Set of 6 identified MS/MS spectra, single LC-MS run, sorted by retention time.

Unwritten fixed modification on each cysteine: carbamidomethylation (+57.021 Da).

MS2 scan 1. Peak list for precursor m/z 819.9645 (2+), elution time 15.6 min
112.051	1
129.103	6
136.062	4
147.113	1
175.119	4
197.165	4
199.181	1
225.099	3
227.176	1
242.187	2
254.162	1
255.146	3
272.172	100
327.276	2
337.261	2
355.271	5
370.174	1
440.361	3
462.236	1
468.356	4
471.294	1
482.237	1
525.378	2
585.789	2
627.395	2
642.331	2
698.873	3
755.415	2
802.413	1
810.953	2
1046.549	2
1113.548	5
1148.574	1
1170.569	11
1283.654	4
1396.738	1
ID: KLIIGPCNDRPGAVK as its M+1 isotope (confidence 99%)
Explained intensity: 32%
Matched peaks: 129.103 y1-H2O | 147.113 y1 | 242.187 b2 | 327.276 a3 | 337.261 b3-H2O | 355.271 b3 | 440.361 a4 | 468.356 b4 | 471.294 y5 | 525.378 b5 | 585.789 y11^2 | 627.395 y6 | 642.331 y12^2 | 698.873 y13^2 | 755.415 y14^2 | 810.953 p-NH3^2 | 1113.548 y10 | 1170.569 y11 | 1283.654 y12 | 1396.738 y13

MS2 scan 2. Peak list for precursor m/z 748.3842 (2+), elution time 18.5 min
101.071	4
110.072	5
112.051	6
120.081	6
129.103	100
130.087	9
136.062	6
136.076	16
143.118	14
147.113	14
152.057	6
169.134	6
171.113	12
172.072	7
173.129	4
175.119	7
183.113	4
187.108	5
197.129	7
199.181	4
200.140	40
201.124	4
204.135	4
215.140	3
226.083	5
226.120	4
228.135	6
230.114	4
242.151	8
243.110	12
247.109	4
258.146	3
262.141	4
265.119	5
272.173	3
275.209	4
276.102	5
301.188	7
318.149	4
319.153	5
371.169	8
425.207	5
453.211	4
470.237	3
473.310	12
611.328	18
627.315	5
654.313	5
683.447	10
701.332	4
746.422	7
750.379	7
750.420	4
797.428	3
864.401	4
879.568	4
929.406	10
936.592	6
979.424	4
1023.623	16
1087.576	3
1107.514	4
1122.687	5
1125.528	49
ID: GLAKPVGSMTQYDK as its M+1 isotope (confidence 99%)
Explained intensity: 46%
Matched peaks: 101.071 immonium Q | 129.103 y1-H2O | 130.087 y1-NH3 | 136.076 immonium Y | 143.118 a2 | 147.113 y1 | 171.113 b2 | 242.151 b3 | 262.141 y2 | 276.102 internal-GSM | 425.207 y3 | 627.315 y11^2 | 654.313 y5 | 929.406 y8 | 1107.514 y10-H2O | 1125.528 y10

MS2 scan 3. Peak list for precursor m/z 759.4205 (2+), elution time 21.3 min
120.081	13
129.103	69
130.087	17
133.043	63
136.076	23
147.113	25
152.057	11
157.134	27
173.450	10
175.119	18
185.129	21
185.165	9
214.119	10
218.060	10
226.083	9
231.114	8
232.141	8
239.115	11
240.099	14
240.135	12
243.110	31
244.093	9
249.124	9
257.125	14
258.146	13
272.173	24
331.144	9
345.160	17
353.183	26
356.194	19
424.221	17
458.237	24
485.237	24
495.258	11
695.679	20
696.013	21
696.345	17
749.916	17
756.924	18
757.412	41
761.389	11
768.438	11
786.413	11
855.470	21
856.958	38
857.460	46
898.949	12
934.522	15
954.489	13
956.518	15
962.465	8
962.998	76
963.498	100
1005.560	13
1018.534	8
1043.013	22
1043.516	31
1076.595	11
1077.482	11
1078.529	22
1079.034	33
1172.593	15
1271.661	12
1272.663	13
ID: QQLAAATTSGTAAVVK as its M+1 isotope (confidence 90%)
Explained intensity: 22%
Matched peaks: 129.103 y1-H2O | 130.087 y1-NH3 | 147.113 y1 | 239.115 b2-H2O | 240.099 b2-NH3 | 257.125 b2 | 353.183 b3-NH3 | 424.221 b4-NH3 | 495.258 b5-NH3 | 749.916 p-H2O^2 | 934.522 y10 | 1005.560 y11 | 1076.595 y12 | 1172.593 b13 | 1271.661 b14 | 1272.663 b14+i

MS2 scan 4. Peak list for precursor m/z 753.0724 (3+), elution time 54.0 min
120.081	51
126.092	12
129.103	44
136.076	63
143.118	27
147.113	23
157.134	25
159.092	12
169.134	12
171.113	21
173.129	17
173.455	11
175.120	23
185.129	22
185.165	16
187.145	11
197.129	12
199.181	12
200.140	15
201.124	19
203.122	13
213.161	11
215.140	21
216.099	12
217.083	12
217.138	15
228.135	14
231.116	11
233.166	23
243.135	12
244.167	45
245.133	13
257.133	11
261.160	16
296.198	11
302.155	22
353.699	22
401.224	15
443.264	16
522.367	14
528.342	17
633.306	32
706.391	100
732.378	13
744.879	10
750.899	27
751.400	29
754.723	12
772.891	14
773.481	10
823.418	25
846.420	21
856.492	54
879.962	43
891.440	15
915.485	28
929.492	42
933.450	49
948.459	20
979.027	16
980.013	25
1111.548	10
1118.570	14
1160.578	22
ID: ALIEAGADAVKVGIGPGSICTTR as its M+1 isotope (confidence 90%)
Explained intensity: 17%
Matched peaks: 157.134 a2 | 175.120 y1 | 185.129 b2 | 633.306 y5-NH3 | 879.962 y18^2 | 891.440 y8 | 915.485 y19^2 | 948.459 y9 | 980.013 y20^2 | 1118.570 y11

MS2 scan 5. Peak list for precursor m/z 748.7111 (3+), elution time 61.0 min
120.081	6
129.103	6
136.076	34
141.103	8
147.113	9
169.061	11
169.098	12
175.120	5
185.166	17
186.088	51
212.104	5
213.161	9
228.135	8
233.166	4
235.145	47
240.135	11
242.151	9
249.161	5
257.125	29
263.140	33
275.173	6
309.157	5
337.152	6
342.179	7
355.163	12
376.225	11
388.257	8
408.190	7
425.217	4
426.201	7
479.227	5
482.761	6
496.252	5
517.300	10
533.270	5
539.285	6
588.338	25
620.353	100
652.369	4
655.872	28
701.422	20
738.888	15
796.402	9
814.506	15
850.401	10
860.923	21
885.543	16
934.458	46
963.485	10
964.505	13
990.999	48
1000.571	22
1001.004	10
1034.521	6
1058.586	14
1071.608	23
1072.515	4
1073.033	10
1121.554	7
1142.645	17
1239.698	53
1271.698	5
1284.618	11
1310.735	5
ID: VYLFEDCRPVPEVSYTIR as its M+1 isotope (confidence 90%)
Explained intensity: 30%
Matched peaks: 120.081 immonium F | 136.076 immonium Y | 175.120 y1 | 235.145 a2 | 263.140 b2 | 376.225 b3 | 482.761 y8^2 | 738.888 y12^2 | 796.402 y13^2 | 860.923 y14^2 | 934.458 y15^2 | 964.505 y8 | 990.999 y16^2

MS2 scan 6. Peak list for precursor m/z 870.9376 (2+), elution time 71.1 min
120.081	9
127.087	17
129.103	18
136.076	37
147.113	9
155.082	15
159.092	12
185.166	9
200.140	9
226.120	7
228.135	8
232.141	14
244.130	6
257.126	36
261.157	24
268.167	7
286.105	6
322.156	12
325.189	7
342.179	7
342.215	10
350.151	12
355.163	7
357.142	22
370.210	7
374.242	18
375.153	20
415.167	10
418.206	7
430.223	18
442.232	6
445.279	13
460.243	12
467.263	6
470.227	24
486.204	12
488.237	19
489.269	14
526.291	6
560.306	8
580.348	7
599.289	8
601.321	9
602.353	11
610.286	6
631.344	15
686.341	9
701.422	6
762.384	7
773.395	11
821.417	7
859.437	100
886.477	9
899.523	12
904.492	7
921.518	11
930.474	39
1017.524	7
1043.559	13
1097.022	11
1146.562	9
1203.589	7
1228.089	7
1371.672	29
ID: AANLPEQMIQNIAN[Deamidated]GR (confidence 95%)
Precursor error: -1.0 ppm
Explained intensity: 17%
Matched peaks: 232.141 y2 | 257.126 b3 | 342.215 a4 | 370.210 b4 | 418.206 y4 | 467.263 b5 | 686.341 y12^2 | 773.395 y7 | 886.477 y8 | 1017.524 y9 | 1371.672 y12

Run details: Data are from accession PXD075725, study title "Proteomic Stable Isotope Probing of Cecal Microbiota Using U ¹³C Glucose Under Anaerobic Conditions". Experimental condition: organism: mouse cecal microbiota; treatment: 100% U-13C glucose labelling; medium: deoxygenated M9 medium with 0.3 g/L sodium thioglycolate; setting: anaerobic incubation. The proteins were cleaved with trypsin. Recorded with HCD fragmentation (instrument: Orbitrap Fusion Lumos).